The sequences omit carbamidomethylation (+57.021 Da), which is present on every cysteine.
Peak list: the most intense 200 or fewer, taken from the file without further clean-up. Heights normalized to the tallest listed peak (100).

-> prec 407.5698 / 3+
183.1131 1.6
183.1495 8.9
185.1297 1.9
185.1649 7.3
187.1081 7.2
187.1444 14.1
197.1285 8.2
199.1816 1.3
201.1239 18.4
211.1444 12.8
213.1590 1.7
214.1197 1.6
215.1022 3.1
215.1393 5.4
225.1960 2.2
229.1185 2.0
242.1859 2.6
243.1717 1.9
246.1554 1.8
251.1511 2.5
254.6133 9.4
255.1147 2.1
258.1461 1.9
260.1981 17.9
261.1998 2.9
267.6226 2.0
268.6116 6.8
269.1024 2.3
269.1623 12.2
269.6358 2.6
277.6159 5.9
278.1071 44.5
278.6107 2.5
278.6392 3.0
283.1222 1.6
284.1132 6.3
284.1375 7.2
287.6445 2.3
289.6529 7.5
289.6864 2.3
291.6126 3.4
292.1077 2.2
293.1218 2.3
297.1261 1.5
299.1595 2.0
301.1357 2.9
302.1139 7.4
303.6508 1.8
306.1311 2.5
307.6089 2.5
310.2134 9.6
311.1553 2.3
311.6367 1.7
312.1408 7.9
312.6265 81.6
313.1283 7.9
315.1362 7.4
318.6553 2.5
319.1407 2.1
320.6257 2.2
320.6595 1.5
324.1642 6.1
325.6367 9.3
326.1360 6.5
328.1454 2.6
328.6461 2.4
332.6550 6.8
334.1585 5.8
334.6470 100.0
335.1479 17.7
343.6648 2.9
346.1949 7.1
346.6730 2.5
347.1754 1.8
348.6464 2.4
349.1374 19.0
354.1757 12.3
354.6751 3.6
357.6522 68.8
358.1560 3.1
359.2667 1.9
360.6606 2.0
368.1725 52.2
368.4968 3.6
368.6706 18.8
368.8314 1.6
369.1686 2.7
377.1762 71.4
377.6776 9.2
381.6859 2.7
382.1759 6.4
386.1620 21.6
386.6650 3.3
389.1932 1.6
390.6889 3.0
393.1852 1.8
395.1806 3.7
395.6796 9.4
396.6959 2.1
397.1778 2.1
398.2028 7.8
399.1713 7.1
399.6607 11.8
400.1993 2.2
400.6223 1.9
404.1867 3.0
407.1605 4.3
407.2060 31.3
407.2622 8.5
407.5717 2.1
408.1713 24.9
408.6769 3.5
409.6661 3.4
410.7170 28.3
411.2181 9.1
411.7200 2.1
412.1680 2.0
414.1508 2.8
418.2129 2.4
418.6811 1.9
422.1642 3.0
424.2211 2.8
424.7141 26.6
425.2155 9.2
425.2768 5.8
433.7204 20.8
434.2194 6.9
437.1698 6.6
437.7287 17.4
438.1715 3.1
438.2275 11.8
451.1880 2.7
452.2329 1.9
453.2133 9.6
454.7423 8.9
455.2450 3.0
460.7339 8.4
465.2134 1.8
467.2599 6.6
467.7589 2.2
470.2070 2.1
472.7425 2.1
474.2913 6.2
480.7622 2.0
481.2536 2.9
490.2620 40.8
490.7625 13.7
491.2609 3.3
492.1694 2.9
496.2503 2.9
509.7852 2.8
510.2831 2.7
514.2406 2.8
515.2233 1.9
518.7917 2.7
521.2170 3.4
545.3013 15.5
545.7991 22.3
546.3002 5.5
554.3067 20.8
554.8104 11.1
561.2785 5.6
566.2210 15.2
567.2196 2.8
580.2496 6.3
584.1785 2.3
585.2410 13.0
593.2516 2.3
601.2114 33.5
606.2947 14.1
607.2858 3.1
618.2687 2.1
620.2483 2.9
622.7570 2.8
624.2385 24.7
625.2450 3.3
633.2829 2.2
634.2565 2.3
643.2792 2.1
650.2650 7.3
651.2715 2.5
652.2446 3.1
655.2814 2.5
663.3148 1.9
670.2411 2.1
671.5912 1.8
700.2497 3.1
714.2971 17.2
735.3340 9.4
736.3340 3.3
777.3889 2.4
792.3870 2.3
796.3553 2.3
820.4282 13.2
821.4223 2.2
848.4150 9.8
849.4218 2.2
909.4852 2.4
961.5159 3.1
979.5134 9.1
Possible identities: unidentified

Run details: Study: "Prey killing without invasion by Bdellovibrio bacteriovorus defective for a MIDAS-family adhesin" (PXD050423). Sample details: organism: Escherichia coli prey with Bdellovibrio bacteriovorus predator; strain: B. bacteriovorus HD100 Δbd0875 on E. coli S17-1; material: empty bdelloplasts enriched by Percoll gradient; genotype: predator deletion of bd0875 (MIDAS adhesin). Proteins were cut into peptides with trypsin. Setup: Q Exactive, HCD.